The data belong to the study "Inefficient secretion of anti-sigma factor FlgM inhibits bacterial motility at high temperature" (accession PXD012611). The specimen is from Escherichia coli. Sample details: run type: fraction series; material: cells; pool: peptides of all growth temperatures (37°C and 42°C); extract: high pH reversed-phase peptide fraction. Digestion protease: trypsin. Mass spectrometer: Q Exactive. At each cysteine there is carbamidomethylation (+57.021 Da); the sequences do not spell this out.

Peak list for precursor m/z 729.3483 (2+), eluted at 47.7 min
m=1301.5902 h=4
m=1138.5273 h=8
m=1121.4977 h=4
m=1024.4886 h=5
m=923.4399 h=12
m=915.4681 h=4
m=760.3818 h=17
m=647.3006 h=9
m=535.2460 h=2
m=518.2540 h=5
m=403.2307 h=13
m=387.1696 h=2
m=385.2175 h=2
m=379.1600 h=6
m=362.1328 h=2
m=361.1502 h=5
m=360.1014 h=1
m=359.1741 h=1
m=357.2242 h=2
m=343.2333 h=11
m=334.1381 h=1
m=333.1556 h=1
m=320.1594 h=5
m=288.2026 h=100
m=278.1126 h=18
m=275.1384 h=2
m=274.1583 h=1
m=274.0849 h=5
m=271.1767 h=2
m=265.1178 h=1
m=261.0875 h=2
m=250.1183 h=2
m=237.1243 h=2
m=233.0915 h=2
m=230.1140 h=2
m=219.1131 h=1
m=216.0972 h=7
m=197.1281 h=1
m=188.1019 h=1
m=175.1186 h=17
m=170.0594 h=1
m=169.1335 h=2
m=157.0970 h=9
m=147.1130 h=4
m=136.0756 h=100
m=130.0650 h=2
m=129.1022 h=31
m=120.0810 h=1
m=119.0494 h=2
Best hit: GVYNTYIEDN(deam)LR, 99%
Modifications: deamidation on N10; Molecular formula: C64H96N16O23; Calculated monoisotopic mass: 1456.6834 Da; Mass error: -0.9 ppm; Intensity explained: 88%; Bonds covered: 10 of 11; Measured neutral mass: 1456.682 Da; Order not fixed by the main ion series: G1-V2
Fragment ions:
ion	m/z
y_1+	175.12
y_2+	288.20
y_3+	403.23
y_4+	518.25
y_5+	647.30
y_6+	760.38
y_7+	923.44
y_8+	1024.49
y_9+	1138.53
y_10+	1301.59
b_2+	157.10
b_3+	320.16
b_5+	535.25
y_2-NH3+	271.18
y_3-H2O+	385.22
y_9-NH3+	1121.50
a_2+	129.10
int(NT-CO)	188.10
int(NT)	216.10
int(TY-CO)	237.12
int(YN-CO)	250.12
int(TY)	265.12
int(YN)	278.11
int(EDN(deam))	360.10
int(YNT-H2O)	361.15
int(YNT)	379.16
Y immonium	136.08